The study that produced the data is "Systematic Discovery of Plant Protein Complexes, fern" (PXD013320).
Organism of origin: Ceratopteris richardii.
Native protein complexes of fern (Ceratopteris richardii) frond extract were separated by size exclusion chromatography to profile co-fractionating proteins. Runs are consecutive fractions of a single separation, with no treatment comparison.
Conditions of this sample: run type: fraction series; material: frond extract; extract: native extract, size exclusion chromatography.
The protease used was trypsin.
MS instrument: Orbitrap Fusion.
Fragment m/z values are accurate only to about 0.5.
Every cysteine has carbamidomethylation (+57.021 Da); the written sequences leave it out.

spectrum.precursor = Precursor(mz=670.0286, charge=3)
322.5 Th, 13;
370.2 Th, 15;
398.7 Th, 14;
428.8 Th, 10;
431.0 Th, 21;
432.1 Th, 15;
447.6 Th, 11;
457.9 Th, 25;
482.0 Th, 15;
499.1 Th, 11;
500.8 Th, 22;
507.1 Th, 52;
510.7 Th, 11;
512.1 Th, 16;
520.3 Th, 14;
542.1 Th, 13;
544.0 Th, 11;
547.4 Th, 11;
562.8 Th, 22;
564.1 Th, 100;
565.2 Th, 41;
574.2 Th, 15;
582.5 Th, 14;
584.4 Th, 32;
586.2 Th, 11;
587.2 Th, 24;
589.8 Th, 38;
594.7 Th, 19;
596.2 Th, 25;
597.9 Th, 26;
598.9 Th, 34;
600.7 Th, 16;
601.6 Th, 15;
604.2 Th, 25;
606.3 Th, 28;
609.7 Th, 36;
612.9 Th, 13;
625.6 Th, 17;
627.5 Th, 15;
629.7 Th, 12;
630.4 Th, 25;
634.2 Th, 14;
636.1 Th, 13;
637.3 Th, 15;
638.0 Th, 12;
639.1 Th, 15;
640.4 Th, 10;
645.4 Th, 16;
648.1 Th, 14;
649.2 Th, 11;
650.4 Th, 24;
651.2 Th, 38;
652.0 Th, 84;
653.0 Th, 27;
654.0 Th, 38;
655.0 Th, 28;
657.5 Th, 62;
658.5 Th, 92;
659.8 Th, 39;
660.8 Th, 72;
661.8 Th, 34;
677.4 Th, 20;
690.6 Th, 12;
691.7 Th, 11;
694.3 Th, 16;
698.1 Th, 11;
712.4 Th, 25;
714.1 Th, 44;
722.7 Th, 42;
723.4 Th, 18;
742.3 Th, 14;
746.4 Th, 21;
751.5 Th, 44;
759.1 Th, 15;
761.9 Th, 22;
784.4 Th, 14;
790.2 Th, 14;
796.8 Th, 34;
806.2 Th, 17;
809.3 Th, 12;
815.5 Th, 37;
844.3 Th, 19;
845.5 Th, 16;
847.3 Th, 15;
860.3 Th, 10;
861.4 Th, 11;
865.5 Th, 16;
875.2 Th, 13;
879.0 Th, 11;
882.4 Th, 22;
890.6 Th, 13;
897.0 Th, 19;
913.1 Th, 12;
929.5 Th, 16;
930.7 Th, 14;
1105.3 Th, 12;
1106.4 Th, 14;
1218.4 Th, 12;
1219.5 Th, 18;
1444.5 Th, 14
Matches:
1) AATATTLGSTTELILGGAGFR (prob. 99%)
Modified residues: none
Precursor error: +0.1 ppm
Matched intensity: 25%
Bonds covered: 7 of 20
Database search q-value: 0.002
Taxon: Ceratopteris richardii
Peptide ends: one end was not made by the enzyme
Order taken from the database: A1-T5, T6-L7, G8-L13, G17-A18, G19-R21
Marked peaks: 564.1 y6; 657.5 b14-H2O 2+; 507.1 y5; 751.5 b16 2+; 714.1 b15-H2O 2+; 722.7 b15 2+; 565.2 y6 isotope; 815.5 b18 2+; 609.7 b13 2+; 796.8 y16 2+; 630.4 b7; 746.4 y15 2+ or a9; 677.4 y7